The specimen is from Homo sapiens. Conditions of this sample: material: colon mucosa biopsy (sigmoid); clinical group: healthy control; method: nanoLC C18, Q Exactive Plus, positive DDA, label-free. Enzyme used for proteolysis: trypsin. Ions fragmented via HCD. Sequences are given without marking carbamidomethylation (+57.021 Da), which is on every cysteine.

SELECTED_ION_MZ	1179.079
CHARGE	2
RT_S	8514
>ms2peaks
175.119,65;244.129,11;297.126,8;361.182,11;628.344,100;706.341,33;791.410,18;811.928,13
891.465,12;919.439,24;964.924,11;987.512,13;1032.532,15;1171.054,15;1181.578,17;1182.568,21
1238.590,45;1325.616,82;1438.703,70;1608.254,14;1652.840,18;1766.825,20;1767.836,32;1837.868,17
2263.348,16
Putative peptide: KDLYAN(deam)NVLSGGTTMYPGIADR, good
PTMs: deamidation on N6; Elemental formula: C102H161N27O35S; Explained intensity: 80%; Bond coverage: 12 of 21
Annotated peaks:
ion	m/z
y(1)	175.12
y(3)	361.18
y(6)	628.34
y(7)	791.41
y(11)	1181.58
y(12)	1238.59
y(13)	1325.62
y(14)	1438.70
y(17)	1766.83
y(18)	1837.87
b(2)	244.13
b(6)	706.34
b(8)	919.44
b(9)	1032.53
y(17) 13C	1767.84